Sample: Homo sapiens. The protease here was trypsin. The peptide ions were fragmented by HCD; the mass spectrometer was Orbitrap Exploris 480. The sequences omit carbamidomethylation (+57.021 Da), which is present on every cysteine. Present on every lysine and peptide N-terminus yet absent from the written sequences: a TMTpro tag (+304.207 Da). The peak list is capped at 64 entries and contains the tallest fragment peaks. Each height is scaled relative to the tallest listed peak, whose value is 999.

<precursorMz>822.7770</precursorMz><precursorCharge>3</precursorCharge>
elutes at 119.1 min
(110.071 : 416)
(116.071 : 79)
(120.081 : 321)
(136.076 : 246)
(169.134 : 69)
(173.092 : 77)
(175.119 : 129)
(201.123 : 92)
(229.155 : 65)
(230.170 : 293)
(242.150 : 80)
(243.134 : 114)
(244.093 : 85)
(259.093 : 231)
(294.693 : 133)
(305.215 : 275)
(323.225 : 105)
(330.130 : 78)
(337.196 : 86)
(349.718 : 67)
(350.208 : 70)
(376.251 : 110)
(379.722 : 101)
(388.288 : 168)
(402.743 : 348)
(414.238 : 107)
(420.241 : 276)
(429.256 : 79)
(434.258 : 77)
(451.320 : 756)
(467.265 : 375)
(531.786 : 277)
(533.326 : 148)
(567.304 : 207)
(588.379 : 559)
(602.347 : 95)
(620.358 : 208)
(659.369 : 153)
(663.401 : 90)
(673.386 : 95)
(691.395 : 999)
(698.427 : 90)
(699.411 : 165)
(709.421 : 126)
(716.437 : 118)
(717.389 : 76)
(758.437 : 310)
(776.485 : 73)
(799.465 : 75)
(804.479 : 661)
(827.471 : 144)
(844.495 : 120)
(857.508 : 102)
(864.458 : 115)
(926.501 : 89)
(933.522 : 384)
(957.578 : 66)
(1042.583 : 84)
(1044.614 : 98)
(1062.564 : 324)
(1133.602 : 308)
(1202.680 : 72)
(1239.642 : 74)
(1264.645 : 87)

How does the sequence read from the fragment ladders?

Neutral precursor mass: 2465.309 Da, from m/z 822.7770 at charge 3+.

y ions: C-terminus first, starting mass water plus a proton (19.018):
y1 451.320: +432.302 = K(+304.21)
y2 588.379: +137.059 = H
y3 716.437: +128.058 = Q
y4 844.495: +128.058 = Q
y5 957.578: +113.083 = L/I
y6 1044.614: +87.036 = S
y8 1202.680: +158.066 = a gap that could be A + S, or G + T
Delta (MH+ - last y): 1263.64 = residues left unassigned

The b series goes from the N-terminus, and its starting value is a proton (1.007):
b1 420.241: +419.234 = D with the terminal +304.21
b2 533.326: +113.085 = L/I
b3 620.358: +87.032 = S
b4 691.395: +71.037 = A
b5 804.479: +113.084 = L/I
b6 933.522: +129.043 = E
b7 1062.564: +129.042 = E
b8 1133.602: +71.038 = A
b9 1264.645: +131.043 = M

Reading, N- to C-terminus: DLSALEEAM[gap 158.066]SLQQHK (unresolved stretches are given as masses). Leu and Ile weigh the same, so both are written L.

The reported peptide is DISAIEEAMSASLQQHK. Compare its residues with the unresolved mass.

SA accounts for the 158.066 gap (calc. 158.069).
Calculated mass 2465.308 Da; observed 2465.309 Da.

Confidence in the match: confident
Matched peaks: 110.071 immonium H; 201.123 int IS; 242.150 int LQ; 243.134 int IE; 259.093 int EE; 294.693 y2²⁺; 305.215 whole tag; 330.130 int EEA; 350.208 y3-NH3²⁺; 414.238 y4-NH3²⁺; 420.241 b1; 451.320 y1; 533.326 b2; 588.379 y2; 602.347 b3-H2O; 620.358 b3; 663.401 a4; 673.386 b4-H2O; 691.395 b4; 698.427 y3-H2O; 699.411 y3-NH3; 716.437 y3; 776.485 a5; 804.479 b5; 827.471 y4-NH3; 844.495 y4; 933.522 b6; 957.578 y5; 1044.614 y6; 1062.564 b7; 1133.602 b8; 1202.680 y8; 1264.645 b9